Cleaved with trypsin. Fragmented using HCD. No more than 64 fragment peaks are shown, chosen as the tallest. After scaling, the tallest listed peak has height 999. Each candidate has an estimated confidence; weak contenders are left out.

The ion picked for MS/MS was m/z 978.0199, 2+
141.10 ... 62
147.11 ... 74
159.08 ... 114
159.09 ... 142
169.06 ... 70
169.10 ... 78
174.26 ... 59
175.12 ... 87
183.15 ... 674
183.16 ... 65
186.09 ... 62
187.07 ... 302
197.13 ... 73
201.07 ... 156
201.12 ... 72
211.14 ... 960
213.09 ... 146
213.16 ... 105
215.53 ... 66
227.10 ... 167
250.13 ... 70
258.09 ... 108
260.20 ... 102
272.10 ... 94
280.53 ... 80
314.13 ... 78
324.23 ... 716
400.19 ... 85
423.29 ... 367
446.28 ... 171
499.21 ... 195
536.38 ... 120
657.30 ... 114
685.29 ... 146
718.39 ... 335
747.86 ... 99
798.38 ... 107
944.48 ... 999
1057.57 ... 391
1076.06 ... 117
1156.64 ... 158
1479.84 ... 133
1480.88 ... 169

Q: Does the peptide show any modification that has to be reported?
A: No, none.

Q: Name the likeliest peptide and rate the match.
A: EGMSAPLLVLPESGGAWLK (confidence 0.99)

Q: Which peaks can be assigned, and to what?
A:
y1: 147.11
y2: 260.20
y3: 446.28
y7: 718.39
y9: 944.48
y10: 1057.57
y11: 1156.64
y14: 1479.84
b2: 187.07
b2-H2O: 169.06
a2: 159.08
int. GGA: 186.09
int. PES: 314.13
int. PLL: 324.23
int. PLLV: 423.29
int. PESGGA: 499.21
int. PLLVL: 536.38
immonium W: 159.09

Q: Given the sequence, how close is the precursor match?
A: The calculated m/z comes out at 978.0190, for an error of +1.0 ppm.